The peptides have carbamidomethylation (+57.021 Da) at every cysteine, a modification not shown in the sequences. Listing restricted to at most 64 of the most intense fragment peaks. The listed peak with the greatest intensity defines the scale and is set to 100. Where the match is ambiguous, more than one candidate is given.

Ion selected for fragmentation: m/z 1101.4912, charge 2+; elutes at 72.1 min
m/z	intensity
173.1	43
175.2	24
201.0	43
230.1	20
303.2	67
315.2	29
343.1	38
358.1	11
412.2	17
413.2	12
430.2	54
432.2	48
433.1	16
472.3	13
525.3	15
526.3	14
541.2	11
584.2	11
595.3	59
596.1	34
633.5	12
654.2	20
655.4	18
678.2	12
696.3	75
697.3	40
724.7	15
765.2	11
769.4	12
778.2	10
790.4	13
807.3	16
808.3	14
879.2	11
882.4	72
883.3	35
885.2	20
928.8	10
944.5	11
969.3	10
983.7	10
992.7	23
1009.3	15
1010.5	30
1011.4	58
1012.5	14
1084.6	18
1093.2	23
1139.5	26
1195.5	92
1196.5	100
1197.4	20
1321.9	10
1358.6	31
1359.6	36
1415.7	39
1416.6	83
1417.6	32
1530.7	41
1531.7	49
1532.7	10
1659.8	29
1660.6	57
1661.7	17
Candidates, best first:
* TVNDLEDGYGQQWTYEQR [99%]
Modifications: none
Monoisotopic mass: 2200.9661 Da
Mass error: +0.8 ppm
Protein's organism: Danio rerio
Neutral mass: 2200.968 Da
Peaks accounted for: {"175.2": "y1", "303.2": "y2", "432.2": "y3", "595.3": "y4", "696.3": "y5", "882.4": "y6", "1010.5": "y7", "1195.5": "y9", "1358.6": "y10", "1415.7": "y11", "1530.7": "y12", "1659.8": "y13", "944.5": "y15^2", "201.0": "b2", "315.2": "b3", "430.2": "b4", "412.2": "b4-H2O", "525.3": "b5-H2O", "654.2": "b6-H2O", "769.4": "b7-H2O", "173.1": "a2", "433.1": "y3 isotope", "697.3": "y5 isotope", "883.3": "y6 isotope"}

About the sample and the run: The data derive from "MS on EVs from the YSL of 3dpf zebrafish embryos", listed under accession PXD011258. Origin (species): Danio rerio. The sample: material: extracellular vesicles. The protease used was trypsin. Recorded with HCD fragmentation (instrument: LTQ Orbitrap). Fragment masses are of low resolution, good to about 0.5 m/z.